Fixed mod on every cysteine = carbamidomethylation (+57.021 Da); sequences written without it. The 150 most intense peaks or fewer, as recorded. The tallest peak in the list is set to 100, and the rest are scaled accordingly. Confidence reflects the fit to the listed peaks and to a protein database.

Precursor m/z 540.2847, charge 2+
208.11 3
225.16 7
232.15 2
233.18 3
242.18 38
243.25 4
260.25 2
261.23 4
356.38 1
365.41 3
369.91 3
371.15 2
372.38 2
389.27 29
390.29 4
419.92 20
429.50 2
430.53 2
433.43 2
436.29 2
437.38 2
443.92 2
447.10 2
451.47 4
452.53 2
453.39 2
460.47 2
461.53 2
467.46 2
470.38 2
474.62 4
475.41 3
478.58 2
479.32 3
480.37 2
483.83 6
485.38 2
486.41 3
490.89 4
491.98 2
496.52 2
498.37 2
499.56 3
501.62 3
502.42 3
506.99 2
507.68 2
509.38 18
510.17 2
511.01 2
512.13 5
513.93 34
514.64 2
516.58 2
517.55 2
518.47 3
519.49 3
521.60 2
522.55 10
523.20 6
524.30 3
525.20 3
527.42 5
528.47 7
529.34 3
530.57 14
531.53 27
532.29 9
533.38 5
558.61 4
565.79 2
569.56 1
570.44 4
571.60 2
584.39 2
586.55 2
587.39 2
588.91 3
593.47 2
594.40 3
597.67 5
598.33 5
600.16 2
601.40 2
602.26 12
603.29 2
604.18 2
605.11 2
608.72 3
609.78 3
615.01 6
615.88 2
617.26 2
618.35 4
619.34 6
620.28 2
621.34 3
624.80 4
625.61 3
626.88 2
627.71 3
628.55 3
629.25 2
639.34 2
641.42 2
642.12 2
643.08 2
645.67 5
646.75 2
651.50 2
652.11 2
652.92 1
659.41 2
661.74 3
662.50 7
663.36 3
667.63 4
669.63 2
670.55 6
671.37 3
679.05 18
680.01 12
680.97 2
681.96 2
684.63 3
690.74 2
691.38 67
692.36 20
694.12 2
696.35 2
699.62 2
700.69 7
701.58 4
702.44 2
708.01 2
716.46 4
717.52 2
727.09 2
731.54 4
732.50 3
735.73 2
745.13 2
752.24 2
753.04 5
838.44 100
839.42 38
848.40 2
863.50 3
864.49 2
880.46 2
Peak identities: 225.16 b2-NH3, 242.18 b2, 389.27 b3, 390.29 b3 iso1, 419.92 y7++, 531.53 parent-H2O++, 594.40 y5, 691.38 y6, 692.36 y6 iso1, 838.44 y7, 839.42 y7 iso1, 848.40 b7
Proposed peptides:
1. LQFPNTFGR [confident, 99%]
Mods: none
Formula: C50H74N14O13
Monoisotopic mass: 1078.5560 Da
Share of listed intensity explained: 42%
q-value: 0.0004
Measured neutral mass: 1078.555 Da
Order taken from the database: L1-Q2, N5-F7, G8-R9

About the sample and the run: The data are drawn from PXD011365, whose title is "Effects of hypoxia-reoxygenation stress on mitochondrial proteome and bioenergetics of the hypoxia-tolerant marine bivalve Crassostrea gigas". Organism(s): Magallana gigas. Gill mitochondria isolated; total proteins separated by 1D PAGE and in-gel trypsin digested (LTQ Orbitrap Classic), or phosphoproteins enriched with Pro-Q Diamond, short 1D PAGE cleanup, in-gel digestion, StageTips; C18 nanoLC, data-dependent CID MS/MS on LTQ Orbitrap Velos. Sample details: material: gill mitochondria; extract: phosphoprotein-enriched mitochondrial proteins. The proteins underwent trypsin digestion. Fragments were measured at unit resolution, so match them within 0.5 m/z.